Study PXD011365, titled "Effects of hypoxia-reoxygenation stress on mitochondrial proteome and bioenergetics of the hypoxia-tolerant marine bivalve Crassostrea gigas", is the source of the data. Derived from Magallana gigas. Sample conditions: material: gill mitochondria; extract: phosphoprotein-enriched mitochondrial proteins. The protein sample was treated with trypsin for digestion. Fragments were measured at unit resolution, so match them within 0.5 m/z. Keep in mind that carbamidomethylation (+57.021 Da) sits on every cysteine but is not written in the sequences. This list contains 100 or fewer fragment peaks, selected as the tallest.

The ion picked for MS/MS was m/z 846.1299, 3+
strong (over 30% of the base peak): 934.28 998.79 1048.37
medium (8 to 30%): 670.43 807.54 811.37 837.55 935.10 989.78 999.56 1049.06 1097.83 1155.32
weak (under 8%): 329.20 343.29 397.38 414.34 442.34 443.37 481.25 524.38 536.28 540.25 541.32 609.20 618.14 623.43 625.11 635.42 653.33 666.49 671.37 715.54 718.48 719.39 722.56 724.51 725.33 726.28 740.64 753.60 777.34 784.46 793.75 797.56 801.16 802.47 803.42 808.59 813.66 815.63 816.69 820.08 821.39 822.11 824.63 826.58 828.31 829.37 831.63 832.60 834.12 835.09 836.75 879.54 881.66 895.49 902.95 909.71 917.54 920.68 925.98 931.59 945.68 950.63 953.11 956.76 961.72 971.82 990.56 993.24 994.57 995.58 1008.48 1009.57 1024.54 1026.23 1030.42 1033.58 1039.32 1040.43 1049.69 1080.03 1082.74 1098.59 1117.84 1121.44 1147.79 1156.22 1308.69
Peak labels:
807.54,y7
920.68,y8 +I
934.28,y16²⁺
998.79,y17²⁺ +E
1048.37,y18²⁺ +V
1097.83,y19²⁺ +V
1155.32,y20²⁺ +D
343.29,b3 +LND
442.34,b4 +V
541.32,b5 +V
670.43,b6 +E
1082.74,b19²⁺
989.78,y17-H2O²⁺
524.38,b5-NH3
671.37,b6 13C
Peptide matches:
* LNDVVEPQPFNYSIIPVHTLLK, 90%
Modified residues: none
Molecular formula: C119H186N28O33
Matched intensity: 50%
Bond coverage: 8 of 21
Observed mass: 2535.368 Da
Residues whose order the peaks leave open: L1-N2, P7-I14, P16-T19, L20-K22